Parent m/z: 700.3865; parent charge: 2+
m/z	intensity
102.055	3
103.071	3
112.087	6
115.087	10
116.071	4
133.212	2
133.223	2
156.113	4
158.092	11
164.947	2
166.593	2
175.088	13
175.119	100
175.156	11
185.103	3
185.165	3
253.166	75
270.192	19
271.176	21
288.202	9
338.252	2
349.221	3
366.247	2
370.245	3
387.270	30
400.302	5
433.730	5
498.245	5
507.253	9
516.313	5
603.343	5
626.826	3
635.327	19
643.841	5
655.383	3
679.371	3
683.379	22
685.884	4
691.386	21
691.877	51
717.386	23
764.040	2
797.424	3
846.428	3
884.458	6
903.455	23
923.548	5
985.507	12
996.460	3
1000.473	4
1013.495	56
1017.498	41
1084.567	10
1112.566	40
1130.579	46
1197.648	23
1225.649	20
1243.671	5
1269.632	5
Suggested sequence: IRINGENSEVIR
Match probability: 99%
Mods: none
Theoretical neutral mass: 1398.7579 Da
Organism: Homo sapiens
Observed mass: 1398.758 Da
Residues whose order the peaks leave open: none
Fragment matches: Imm-E at 102.055; Imm-R-NH3 at 112.087; y1-NH3 at 158.092; y1 at 175.119; b2-NH3 at 253.166; b2 at 270.192; y2-NH3 at 271.176; y2 at 288.202; b3-NH3 at 366.247; y3-NH3 at 370.245; y3 at 387.270; b8-H2O++ at 433.730; b9-H2O++ at 498.245; b9++ at 507.253; y4 at 516.313; y5 at 603.343; y11-NH3++ at 635.327; y11++ at 643.841; a6 at 655.383; b6 at 683.379; prec-NH3++ at 691.877; y6 at 717.386; b7 at 797.424; y7 at 846.428; b8 at 884.458; y8 at 903.455; a9 at 985.507; y9-NH3 at 1000.473; b9 at 1013.495; y9 at 1017.498; a10 at 1084.567; b10 at 1112.566; y10 at 1130.579; a11 at 1197.648; b11 at 1225.649

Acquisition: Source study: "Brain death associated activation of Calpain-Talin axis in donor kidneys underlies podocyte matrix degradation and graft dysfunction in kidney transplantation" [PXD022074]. Species: Homo sapiens. Sample details: run type: fraction series; material: kidney cortex biopsy, pooled; fraction: gel slice 01. Cleaved with trypsin. Which instrument? Q Exactive HF.